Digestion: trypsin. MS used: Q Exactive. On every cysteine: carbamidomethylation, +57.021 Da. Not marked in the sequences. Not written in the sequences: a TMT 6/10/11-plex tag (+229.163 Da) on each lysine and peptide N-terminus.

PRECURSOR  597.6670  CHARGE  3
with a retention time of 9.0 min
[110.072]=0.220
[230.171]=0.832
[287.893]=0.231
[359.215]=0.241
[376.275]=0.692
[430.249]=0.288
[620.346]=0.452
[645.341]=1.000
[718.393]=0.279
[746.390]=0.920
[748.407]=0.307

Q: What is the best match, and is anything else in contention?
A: EATNTVVVQEDK
Probability correct: 0.99
Close rivals: none

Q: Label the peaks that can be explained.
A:
  230.171 intact tag
  359.215 b1
  376.275 y1
  430.249 b2
  620.346 y3
  645.341 b4
  718.393 a5
  746.390 b5
  748.407 y4

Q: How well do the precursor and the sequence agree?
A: Theoretical m/z = 597.6682, thus error = -2.0 ppm.